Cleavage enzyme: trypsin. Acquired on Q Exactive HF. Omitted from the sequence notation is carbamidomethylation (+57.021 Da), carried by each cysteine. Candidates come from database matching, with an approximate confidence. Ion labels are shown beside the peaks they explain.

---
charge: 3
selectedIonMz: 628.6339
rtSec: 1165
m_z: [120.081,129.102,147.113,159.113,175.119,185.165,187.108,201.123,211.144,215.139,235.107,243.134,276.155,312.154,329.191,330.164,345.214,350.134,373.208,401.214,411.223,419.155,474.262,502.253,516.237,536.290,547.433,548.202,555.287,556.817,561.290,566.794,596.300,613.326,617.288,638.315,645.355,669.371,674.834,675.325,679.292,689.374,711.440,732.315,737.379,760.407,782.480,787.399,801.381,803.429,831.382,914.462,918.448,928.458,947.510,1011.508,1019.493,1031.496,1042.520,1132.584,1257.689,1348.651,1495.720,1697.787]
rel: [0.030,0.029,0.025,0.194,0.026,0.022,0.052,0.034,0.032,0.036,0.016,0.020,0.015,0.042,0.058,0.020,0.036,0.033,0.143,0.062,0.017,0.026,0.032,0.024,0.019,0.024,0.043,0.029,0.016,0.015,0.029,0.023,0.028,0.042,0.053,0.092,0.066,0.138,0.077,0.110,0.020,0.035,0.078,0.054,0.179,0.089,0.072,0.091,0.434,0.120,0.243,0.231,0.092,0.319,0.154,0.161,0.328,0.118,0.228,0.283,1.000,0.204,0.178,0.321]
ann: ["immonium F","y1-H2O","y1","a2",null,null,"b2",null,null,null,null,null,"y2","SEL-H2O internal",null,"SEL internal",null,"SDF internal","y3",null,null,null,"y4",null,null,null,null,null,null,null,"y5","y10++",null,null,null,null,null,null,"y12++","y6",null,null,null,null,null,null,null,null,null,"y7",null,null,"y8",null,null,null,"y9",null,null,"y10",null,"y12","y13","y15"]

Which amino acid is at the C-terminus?
That is lysine (K).

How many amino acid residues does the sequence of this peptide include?
Residue count: 17.

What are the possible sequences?
SVSDFSELTDKNSTPEK, high

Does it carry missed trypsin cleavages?
1; cleavage was missed after K11.

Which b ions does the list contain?
b2.

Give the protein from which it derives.
Large ribosomal subunit protein uL2c (rpl2, Q8HTL2), residues 17 to 33.

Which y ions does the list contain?
y1, y2, y3, y4, y5, y6, y7, y8, y9, y10, y12, y13 and y15.